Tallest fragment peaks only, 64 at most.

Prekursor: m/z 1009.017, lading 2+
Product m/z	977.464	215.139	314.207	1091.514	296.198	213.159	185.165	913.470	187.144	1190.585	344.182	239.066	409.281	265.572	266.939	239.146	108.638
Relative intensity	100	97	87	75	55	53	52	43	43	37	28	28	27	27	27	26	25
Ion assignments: y11 at 977.464; y12 at 1091.514; y13 at 1190.585; b2 at 213.159; b3 at 314.207; y11-CH4SO at 913.470; b3-H2O at 296.198; b4-H2O at 409.281; a2 at 185.165; internal TL-CO at 187.144; internal TL at 215.139; internal TLE at 344.182
Peptide call: IVTLEGDVVNPGGSM[+15.9949]TGGAVK
Reliability: good
Mods: oxidation on M15 | Chemical formula: C85H145N23O31S | Measured neutral mass: 2016.019 Da

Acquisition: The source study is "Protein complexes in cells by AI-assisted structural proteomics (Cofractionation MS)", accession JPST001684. The sample material stems from Bacillus subtilis subsp. subtilis str. 168. Sample details: strain: 168. Digested with trypsin. The peptides were measured on Q Exactive.